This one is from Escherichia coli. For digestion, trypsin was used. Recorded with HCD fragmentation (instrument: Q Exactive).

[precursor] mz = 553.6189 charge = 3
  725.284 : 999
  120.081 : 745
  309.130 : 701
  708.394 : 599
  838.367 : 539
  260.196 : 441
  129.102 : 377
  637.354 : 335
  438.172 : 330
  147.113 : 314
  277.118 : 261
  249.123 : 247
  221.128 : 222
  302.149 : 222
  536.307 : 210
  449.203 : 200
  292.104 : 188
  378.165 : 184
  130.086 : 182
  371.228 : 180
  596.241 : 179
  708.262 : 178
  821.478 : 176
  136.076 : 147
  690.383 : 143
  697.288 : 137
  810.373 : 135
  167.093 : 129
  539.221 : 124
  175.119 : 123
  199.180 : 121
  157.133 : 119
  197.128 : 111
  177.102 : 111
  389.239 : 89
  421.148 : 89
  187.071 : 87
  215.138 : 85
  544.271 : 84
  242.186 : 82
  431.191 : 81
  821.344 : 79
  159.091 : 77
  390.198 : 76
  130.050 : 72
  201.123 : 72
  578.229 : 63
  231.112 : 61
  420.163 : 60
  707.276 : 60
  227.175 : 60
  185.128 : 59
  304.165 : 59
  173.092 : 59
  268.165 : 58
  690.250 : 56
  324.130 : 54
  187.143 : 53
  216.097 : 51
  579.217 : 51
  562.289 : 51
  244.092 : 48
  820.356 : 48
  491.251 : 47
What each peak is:
120.081: imm F
129.102: y1-H2O
130.086: y1-NH3
147.113: y1
157.133: internal-LA-CO
173.092: internal-AT
185.128: internal-LA
187.071: internal-GE
199.180: internal-LL-CO
221.128: internal-TF-CO
227.175: internal-LL
231.112: internal-TF-H2O
242.186: y2-H2O
249.123: internal-TF
260.196: y2
277.118: internal-FE
292.104: b2-NH3
309.130: b2
371.228: y3-H2O
378.165: internal-TFE
389.239: y3
390.198: internal-FEL
420.163: b3-H2O
421.148: b3-NH3
438.172: b3
449.203: internal-ATFE
491.251: internal-TFEL
536.307: y4
539.221: b4
578.229: b5-H2O
579.217: b5-NH3
596.241: b5
637.354: y5
690.383: y6-H2O
697.288: a6
707.276: b6-H2O
708.262: b6-NH3
708.394: y6
725.284: b6
810.373: a7
820.356: b7-H2O
821.344: b7-NH3
821.478: y7
838.367: b7
Sequence: [Carbamidomethyl]-NHETGELLATFELK
Conf.: 55%
Competing matches: NH[Carbamidomethyl]ETGELLATFELK 20%
Precursor neutral mass: 1657.835 Da